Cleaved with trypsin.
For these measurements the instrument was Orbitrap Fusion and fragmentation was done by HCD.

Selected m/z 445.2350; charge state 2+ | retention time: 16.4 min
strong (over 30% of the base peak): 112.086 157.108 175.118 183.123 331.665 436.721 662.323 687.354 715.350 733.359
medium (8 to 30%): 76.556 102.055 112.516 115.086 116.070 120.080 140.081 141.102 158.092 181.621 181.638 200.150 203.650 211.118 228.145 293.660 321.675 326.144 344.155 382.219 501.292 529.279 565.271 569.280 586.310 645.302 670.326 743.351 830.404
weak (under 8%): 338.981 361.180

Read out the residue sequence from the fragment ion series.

The precursor appears at m/z 445.2350 with charge 2+; its neutral mass is 888.455 Da.

y series, C-terminal residue first, counted from water plus a proton (19.018):
y1 175.118: +156.100 = R
y ion 361.180: +186.062 = possibly W, or A + D, or E + G (order not shown)
y ion 565.271: +204.091 = possibly F + G (order not shown)
y ion 662.323: +97.052 = P
y ion 733.359: +71.036 = A
End of the y ladder to MH+: 156.10 = R

b series read N-terminus first; origin at a proton (1.007):
b2 228.145: +227.138 = possibly A + R, or L/I + N, or Q + V (order not shown)
b4 382.219: +154.074 = possibly G + P (order not shown)
b6 586.310: +204.091 = possibly F + G (order not shown)
b7 715.350: +129.040 = E
Delta (MH+ - H2O - last b): 156.10 = R

Joining the ladders at b 382.219 and y 565.271: 57.02 = G
Joining the ladders at b 382.219 and y 361.180: 147.07 = F
Joining the ladders at b 586.310 and y 361.180: 57.02 = G

The match is the peptide RAPGFGER. Its calculated mass is 888.457 Da.

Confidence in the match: 0.99
Peaks accounted for: 175.118: y1, 361.180: y3, 565.271: y5, 662.323: y6, 331.665: y6(2+), 733.359: y7, 228.145: b2, 382.219: b4, 586.310: b6, 293.660: b6(2+), 715.350: b7, 157.108: y1-H2O, 158.092: y1-NH3, 344.155: y3-NH3, 645.302: y6-NH3, 211.118: b2-NH3, 569.280: b6-NH3, 200.150: a2, 687.354: a7, 436.721: precursor-NH3(2+), 102.055: imm E, 112.086: imm R-NH3, 120.080: imm F